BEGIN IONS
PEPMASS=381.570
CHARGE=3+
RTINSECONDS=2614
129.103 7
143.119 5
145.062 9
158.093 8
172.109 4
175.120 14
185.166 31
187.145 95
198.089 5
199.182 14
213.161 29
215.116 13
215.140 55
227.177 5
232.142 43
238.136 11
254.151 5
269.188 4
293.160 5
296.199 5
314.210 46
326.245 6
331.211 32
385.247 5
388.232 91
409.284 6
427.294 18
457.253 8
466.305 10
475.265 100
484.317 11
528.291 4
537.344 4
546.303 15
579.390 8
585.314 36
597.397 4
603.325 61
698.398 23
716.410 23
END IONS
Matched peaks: 175.120: y1 | 232.142: y2 | 331.211: y3 | 388.232: y4 | 475.265: y5 | 238.136: y5^2+ | 546.303: y6 | 603.325: y7 | 716.410: y8 | 215.140: b2 | 314.210: b3 | 427.294: b4 | 597.397: b6 | 158.093: y1-NH3 | 215.116: y2-NH3 | 457.253: y5-H2O | 528.291: y6-H2O | 585.314: y7-H2O | 293.160: y7-H2O^2+ | 698.398: y8-H2O | 296.199: b3-H2O | 409.284: b4-H2O | 579.390: b6-H2O | 187.145: a2 | 145.062: SG internal | 185.166: LV-CO internal | 199.182: LI-CO internal | 213.161: LV internal | 227.177: LI internal | 326.245: LVL internal
Best hit: TLVLIGASGVGR
Estimated probability: 0.99
Elemental formula: C50H91N15O15 | Theoretical neutral mass: 1141.6819 Da | Matched intensity: 93% | Bond coverage: 10 of 11 | From protein: 55 kDa erythrocyte membrane protein (MPP1, Q00013) | Protein positions: 284-295 | Species: Homo sapiens

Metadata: The specimen is from Homo sapiens. The digest was prepared with trypsin. Peptides were fragmented with HCD.